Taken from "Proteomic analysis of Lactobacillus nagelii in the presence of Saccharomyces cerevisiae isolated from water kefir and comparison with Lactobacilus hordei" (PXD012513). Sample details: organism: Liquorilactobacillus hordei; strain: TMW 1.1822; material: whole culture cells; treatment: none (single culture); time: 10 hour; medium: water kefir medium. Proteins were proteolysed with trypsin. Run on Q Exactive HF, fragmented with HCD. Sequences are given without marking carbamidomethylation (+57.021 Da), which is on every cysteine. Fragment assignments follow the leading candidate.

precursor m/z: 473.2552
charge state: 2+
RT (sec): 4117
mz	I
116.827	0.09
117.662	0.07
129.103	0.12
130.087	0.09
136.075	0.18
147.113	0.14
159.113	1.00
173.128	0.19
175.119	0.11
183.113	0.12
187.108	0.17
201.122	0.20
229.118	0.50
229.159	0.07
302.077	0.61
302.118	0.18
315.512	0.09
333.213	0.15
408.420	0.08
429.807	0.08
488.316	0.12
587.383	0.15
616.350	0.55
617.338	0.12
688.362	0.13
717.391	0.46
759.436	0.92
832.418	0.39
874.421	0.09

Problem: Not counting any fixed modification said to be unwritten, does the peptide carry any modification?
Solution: The answer is no.

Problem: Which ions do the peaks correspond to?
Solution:
  147.113 y1 +K
  333.213 y3 +SV
  616.350 y5 +PW
  717.391 y6 +T
  832.418 y7 +D
  229.118 b2 +ID
  129.103 y1-H2O
  130.087 y1-NH3
  201.122 a2

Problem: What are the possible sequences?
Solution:
  IDTPWSVK 0.99

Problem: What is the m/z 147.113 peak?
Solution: The ion y1 gives the peak at m/z 147.113; it corresponds to the last residue (K), charge 1+.